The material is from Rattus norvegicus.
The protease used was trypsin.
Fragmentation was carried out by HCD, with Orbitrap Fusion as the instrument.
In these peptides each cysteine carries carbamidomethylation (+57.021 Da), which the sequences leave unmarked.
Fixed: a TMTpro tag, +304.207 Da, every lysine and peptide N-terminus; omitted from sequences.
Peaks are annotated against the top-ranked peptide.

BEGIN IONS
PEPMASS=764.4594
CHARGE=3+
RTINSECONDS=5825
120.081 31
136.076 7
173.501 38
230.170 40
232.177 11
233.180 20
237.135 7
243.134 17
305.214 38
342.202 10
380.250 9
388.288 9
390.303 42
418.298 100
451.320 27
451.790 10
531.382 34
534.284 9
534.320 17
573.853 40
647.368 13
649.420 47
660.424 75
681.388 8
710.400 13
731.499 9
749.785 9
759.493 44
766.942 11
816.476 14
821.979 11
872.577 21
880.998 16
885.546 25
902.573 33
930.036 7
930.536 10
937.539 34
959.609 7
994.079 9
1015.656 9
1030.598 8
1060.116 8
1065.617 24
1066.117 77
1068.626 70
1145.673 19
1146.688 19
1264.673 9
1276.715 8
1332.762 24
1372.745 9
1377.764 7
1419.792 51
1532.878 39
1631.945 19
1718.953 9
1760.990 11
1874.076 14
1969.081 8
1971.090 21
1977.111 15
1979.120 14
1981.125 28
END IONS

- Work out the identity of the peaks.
  451.320 → y1 +K
649.420 → y3 +PT
902.573 → y5 +PR
451.790 → y5^2
1015.656 → y6 +L
1146.688 → y7 +M
573.853 → y7^2
1332.762 → y9 +GE
1419.792 → y10 +S
710.400 → y10^2
1532.878 → y11 +L
766.942 → y11^2
1631.945 → y12 +V
816.476 → y12^2
1760.990 → y13 +E
880.998 → y13^2
1874.076 → y14 +L
937.539 → y14^2
418.298 → b1 +L
531.382 → b2 +L
660.424 → b3 +E
759.493 → b4 +V
872.577 → b5 +L
959.609 → b6 +S
1145.673 → b8 +GE
1276.715 → b9 +M
821.979 → b12^2 +LPR
885.546 → y5-NH3
390.303 → a1
731.499 → a4
243.134 → int(LE)
342.202 → int(LEV)
305.214 → cleaved tag

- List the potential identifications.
  LLEVLSGEMLPRPTK
Estimated confidence: 0.99